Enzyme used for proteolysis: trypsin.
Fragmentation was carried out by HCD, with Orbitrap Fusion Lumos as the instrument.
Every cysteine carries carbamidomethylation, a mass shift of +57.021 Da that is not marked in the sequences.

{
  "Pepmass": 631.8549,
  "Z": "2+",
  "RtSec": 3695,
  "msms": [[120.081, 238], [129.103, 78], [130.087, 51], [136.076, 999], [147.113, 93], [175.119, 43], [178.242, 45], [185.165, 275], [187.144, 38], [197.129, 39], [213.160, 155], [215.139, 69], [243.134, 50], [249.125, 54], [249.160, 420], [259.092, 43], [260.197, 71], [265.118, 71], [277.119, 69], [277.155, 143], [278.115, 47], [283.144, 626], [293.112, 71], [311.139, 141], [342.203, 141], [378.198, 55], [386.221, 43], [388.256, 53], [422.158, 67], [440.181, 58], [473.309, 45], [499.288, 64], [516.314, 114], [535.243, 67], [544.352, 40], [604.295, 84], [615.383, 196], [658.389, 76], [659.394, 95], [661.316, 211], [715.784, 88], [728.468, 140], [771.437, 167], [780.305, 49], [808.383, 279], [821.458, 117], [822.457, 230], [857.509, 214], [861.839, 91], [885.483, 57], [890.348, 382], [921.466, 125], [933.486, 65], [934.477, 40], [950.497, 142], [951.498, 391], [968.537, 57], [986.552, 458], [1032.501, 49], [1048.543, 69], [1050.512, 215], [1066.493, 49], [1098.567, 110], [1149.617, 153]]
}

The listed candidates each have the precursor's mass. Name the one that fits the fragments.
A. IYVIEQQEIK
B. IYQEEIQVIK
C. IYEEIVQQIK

Choose C, IYEEIVQQIK. Counting the matched b and y ions gives 5 for A, 5 for B and 11 for C.

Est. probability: 0.99
Interpreted peaks: y1-H2O at 129.103 | y1-NH3 at 130.087 | imm. Y at 136.076 | y1 at 147.113 | a2 at 249.160 | y2 at 260.197 | b2 at 277.155 | y3 at 388.256 | YEE internal at 422.158 | y4-NH3 at 499.288 | y4 at 516.314 | b4 at 535.243 | y5 at 615.383 | y6 at 728.468 | y7 at 857.509 | y8-H2O at 968.537 | y8 at 986.552 | y9 at 1149.617
Likely co-fragmented peptide: VIEIFGPESSGK, 2+, precursor 631.84. Ions: b2 at 213.160 | b3 at 342.203 | y4 at 378.198 | y6 at 604.295 | y7 at 661.316 | y8 at 808.383 | y9 at 921.466 | y10 at 1050.512